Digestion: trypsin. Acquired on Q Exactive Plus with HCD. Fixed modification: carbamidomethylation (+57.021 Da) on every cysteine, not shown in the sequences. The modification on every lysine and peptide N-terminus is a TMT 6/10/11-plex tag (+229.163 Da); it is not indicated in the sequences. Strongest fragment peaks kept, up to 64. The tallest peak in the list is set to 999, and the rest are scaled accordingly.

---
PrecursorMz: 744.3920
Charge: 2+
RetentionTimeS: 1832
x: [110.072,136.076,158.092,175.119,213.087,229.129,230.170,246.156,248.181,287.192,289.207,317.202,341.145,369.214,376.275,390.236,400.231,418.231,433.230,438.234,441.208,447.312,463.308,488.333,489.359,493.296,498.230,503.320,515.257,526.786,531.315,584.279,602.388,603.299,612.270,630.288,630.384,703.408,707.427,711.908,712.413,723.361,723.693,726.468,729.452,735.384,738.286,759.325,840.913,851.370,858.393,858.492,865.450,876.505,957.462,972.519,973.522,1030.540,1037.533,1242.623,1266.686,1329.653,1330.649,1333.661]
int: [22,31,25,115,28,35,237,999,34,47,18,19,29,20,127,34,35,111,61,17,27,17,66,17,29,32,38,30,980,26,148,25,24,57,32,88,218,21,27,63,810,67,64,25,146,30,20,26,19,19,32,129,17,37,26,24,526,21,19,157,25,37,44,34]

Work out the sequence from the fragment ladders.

Precursor (2+) at m/z 744.3920: neutral mass 1486.769 Da.

Series: y; read from: C-terminus; start: water plus a proton (19.018):
y1 175.119: +156.101 = R
y2 246.156: +71.037 = A
y? 515.257: +269.101 = a gap, left open
y? 630.288: +115.031 = maybe D
y? 759.325: +129.037 = E
y? 858.393: +99.068 = V
y? 957.462: +99.069 = V
Last y ion to MH+: 530.31 = a gap, left open

For the b series, read from the N-terminus and start from a proton (1.007):
b1 287.192: +286.185 = G with the terminal +229.16
b2 418.231: +131.039 = M
b3 531.315: +113.084 = L/I
b4 630.384: +99.069 = V
b5 729.452: +99.068 = V
b6 858.492: +129.040 = E
b7 973.522: +115.030 = maybe D
b8 1030.540: +57.018 = G
b10 1242.623: +212.083 = a mass that would fit D + P
From: last b ion; to: whole peptide (MH+ - H2O); difference: 227.14 = a mass that would fit A + R, or L/I + N, or Q + V

Putting the steps together: GMLVVE<gap 115.030>G<gap 212.083>AR. This is not a full sequence. L is written for L/I.

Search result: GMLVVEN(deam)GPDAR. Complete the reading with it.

Gap 115.030 -> N(deam) (115.027)
Gap 212.083 -> PD (212.080)
Its calculated mass is 1486.765 Da, and the precursor gives 1486.769.

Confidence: firm
Peak labels: y1-NH3+ 158.092, y1+ 175.119, internal PD 213.087, y2-NH3+ 229.129, whole tag 230.170, y2+ 246.156, b1+ 287.192, internal GPDA 341.145, a2+ 390.236, b2+ 418.231, y4-NH3+ 441.208, y5-NH3+ 498.230, a3+ 503.320, y5+ 515.257, b3+ 531.315, a4+ 602.388, y6-H2O+ 612.270, y6+ 630.288, b4+ 630.384, b5+ 729.452, precursor-H2O++ 735.384, y7+ 759.325, y8+ 858.393, b6+ 858.492, y9+ 957.462, b7+ 973.522, b8+ 1030.540, b10+ 1242.623